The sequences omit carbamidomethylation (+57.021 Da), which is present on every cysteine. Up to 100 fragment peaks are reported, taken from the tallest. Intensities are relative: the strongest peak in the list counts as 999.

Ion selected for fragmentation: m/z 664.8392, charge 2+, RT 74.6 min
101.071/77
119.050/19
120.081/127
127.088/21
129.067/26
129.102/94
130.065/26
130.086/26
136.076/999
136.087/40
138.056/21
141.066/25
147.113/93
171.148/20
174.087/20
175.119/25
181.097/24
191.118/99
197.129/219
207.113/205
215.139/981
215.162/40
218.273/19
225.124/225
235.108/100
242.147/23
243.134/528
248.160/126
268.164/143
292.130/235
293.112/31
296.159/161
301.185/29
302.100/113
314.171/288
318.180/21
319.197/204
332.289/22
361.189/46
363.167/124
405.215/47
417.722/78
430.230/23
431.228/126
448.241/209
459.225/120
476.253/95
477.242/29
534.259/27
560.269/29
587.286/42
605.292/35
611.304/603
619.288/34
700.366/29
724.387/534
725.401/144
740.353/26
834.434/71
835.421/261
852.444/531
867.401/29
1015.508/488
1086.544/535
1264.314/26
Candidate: ELAYQIYEATK
Probability correct: 0.99
Monoisotopic mass: 1327.6660 Da
Precursor mass error: -1.6 ppm
Bonds covered: 9 of 10
Precursor neutral mass: 1327.664 Da
Fragment assignments: 147.113 -> y1, 248.160 -> y2, 319.197 -> y3, 448.241 -> y4, 611.304 -> y5, 724.387 -> y6, 852.444 -> y7, 1015.508 -> y8, 1086.544 -> y9, 243.134 -> b2, 314.171 -> b3, 605.292 -> b5, 129.102 -> y1-H2O, 130.086 -> y1-NH3, 301.185 -> y3-H2O, 430.230 -> y4-H2O, 834.434 -> y7-H2O, 835.421 -> y7-NH3, 417.722 -> y7-H2O++, 225.124 -> b2-H2O, 296.159 -> b3-H2O, 459.225 -> b4-H2O, 587.286 -> b5-H2O, 700.366 -> b6-H2O, 215.139 -> a2, 207.113 -> int AY-CO, 235.108 -> int AY, 292.130 -> int YQ, 293.112 -> int YE, 363.167 -> int AYQ, 405.215 -> int YQI, 476.253 -> int LAYQ, 534.259 -> int QIYE, 101.071 -> imm. Q, 136.076 -> imm. Y

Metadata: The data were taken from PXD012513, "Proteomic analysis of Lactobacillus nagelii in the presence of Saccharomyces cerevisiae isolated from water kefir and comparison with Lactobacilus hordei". The sample: organism: Liquorilactobacillus hordei; strain: TMW 1.1822; material: whole culture cells; treatment: none (single culture); time: 10 hour; medium: water kefir medium. Protein digestion was performed with trypsin. Fragment spectra were generated by HCD and measured on Q Exactive HF.